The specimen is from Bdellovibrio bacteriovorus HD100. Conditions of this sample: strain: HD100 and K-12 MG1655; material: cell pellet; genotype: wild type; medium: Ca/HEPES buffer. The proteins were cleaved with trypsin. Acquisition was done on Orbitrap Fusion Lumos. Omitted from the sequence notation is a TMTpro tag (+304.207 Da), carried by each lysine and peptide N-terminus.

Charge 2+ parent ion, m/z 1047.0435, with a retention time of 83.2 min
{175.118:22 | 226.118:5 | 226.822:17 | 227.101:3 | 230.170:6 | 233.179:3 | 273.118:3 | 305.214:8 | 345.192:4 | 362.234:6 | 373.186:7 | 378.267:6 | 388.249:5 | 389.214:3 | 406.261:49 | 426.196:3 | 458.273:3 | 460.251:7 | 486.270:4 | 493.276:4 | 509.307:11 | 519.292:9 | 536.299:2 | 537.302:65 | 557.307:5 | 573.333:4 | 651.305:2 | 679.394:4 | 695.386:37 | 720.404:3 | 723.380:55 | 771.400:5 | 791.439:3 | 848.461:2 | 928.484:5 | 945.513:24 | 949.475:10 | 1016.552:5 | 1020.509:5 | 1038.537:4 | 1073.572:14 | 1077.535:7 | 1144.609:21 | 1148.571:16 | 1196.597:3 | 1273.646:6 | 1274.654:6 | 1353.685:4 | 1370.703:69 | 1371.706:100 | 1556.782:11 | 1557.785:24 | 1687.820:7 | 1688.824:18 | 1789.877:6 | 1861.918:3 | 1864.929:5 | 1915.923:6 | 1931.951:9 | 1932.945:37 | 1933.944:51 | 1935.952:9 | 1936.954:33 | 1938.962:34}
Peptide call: TMWPEAGAPGAFIAVDR
Posterior probability: 99%
Chemical formula: C89[13C]7H146N22[15N]2O26S | Explained intensity: 68% | Bond coverage: 15 of 16 | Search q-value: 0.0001 | Organism: Bdellovibrio bacteriovorus | Measured neutral mass: 2092.072 Da | Order not fixed by the main ion series: V15-D16
Identified fragments: y1 = 175.12, GAP internal = 226.12, PE internal = 227.10, y2-NH3 = 273.12, cleaved tag = 305.21, PGAF internal = 373.19, a1 = 378.27, y3 = 389.21, b1 = 406.26, PEAGA internal = 426.20, y4 = 460.25, PGAFI internal = 486.27, a2 = 509.31, b2-H2O = 519.29, b2 = 537.30, PGAFIA internal = 557.31, y5 = 573.33, a3 = 695.39, y6 = 720.40, b3 = 723.38, y7 = 791.44, y8 = 848.46, y9-NH3 = 928.48, y9 = 945.51, b5 = 949.48, y10 = 1016.55, b6 = 1020.51, parent-NH3²⁺ = 1038.54, y11 = 1073.57, b7 = 1077.54, y12 = 1144.61, b8 = 1148.57, y13 = 1273.65, y13 isotope = 1274.65, y14-NH3 = 1353.69, y14 = 1370.70, y14 isotope = 1371.71, y15 = 1556.78, y16 = 1687.82